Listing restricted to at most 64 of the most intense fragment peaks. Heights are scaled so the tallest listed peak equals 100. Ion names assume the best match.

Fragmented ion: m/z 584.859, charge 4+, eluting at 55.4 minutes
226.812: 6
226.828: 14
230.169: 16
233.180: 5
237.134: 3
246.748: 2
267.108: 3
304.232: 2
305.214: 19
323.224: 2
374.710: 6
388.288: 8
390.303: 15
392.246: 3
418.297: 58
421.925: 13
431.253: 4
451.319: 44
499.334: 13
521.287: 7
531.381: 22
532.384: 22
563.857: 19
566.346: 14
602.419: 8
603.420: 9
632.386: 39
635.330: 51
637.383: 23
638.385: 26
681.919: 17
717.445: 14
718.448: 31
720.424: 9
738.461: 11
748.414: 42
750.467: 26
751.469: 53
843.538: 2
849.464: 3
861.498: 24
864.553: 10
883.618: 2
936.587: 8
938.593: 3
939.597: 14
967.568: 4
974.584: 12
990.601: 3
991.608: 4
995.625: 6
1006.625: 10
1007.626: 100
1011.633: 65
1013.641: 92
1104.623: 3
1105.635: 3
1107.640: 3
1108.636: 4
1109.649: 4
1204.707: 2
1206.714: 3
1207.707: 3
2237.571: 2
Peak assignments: 305.214 (cleaved tag), 392.246 (b1), 421.925 (y5+++), 451.319 (y1), 499.334 (y3++), 521.287 (b2), 563.857 (y4++), 632.386 (y5++), 635.330 (b3), 681.919 (y6++), 720.424 (a4), 738.461 (y7++), 748.414 (b4), 861.498 (b5), 883.618 (y2), 974.584 (b6)
Putative IDs:
* [TMTpro]-SENILIVHENK[TMTpro]K[TMTpro] (prob. 99%)
Modified residues: a TMTpro tag on the N-terminus, a TMTpro tag on K11 and a TMTpro tag on K12
Chemical formula: C86[13C]21H181N21[15N]6O29
Theoretical neutral mass: 2335.4045 Da
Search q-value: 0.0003
Source protein: SsrA-binding protein (smpB, Q6MQ46)
Species: Bdellovibrio bacteriovorus
Measured neutral mass: 2335.407 Da
Order not fixed by the main ion series: none

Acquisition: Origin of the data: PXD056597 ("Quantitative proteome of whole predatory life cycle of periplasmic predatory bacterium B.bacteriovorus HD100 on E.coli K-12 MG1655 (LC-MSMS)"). The sample was sourced from Bdellovibrio bacteriovorus HD100. The sample: strain: HD100 and K-12 MG1655; material: cell pellet; genotype: wild type; medium: Ca/HEPES buffer. Protein cleavage by trypsin. Measured on Orbitrap Fusion Lumos.